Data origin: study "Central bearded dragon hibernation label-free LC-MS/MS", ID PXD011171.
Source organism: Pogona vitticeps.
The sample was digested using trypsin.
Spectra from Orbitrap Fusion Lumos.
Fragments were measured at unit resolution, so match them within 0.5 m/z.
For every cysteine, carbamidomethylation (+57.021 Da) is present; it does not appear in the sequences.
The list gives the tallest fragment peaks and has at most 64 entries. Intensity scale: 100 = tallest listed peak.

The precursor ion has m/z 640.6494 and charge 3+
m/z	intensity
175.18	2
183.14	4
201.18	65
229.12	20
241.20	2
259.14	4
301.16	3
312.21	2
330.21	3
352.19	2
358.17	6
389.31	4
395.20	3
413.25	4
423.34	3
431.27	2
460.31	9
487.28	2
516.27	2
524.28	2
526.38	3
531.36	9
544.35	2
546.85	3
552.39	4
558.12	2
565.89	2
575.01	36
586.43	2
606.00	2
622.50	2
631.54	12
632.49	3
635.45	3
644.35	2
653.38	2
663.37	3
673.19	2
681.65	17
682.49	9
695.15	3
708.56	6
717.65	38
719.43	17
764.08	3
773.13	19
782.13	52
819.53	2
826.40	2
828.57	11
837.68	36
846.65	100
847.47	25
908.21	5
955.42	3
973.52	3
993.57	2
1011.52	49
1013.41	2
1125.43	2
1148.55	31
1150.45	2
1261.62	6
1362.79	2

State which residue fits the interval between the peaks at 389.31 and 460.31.
Between the peaks lies a gap of 71.00, matching alanine (A), for which the residue mass is 71.04.

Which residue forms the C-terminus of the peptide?
The residue is arginine (R).

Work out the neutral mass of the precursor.
It is 1918.926 Da, since (m/z − 1.00728) × 3 gives that value.

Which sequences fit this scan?
DLEEATLHYESTAATLR
Estimated confidence: confident

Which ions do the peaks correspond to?
846.65: y15^2+; 201.18: a2; 782.13: y14^2+; 1011.52: y9; 717.65: y13^2+; 575.01: y10^2+; 1148.55: y10; 229.12: b2; 773.13: y14-18^2+; 719.43: y7; 681.65: y12^2+; 631.54: y11^2+; 460.31: y4; 531.36: y5; 358.17: b3; 1261.62: y11; 708.56: y13-18^2+; 389.31: y3; 330.21: a3; 565.89: y10-18^2+; 487.28: b4; 993.57: y9-18; 558.12: b5; 622.50: y11-18^2+; 1362.79: y12; 175.18: y1

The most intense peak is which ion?
The ion y15^2+ accounts for m/z 846.65: the last 15 residues (EEATLHYESTAATLR), charge 2+.